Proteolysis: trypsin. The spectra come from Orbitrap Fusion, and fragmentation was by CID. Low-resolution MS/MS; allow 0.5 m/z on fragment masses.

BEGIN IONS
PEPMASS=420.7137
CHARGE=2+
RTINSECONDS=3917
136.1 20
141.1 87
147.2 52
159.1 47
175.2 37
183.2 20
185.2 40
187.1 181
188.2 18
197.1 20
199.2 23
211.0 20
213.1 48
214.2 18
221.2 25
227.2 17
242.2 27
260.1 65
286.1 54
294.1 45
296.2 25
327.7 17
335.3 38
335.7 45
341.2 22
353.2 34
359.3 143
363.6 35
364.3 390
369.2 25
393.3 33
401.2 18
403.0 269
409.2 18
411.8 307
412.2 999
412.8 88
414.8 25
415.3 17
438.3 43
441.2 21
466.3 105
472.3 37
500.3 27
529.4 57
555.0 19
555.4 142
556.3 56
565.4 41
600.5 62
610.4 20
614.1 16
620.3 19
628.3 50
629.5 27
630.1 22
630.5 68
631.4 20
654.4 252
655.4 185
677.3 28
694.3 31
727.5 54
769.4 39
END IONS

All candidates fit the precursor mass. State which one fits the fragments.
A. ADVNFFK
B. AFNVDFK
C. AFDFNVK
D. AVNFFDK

A fits best.

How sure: firm, 99%
Marked peaks: 147.2 -> y1, 294.1 -> y2, 441.2 -> y3, 555.4 -> y4, 654.4 -> y5, 769.4 -> y6, 187.1 -> b2, 286.1 -> b3, 694.3 -> b6, 677.3 -> b6-NH3, 159.1 -> a2, 411.8 -> p-H2O++, 556.3 -> y4 13C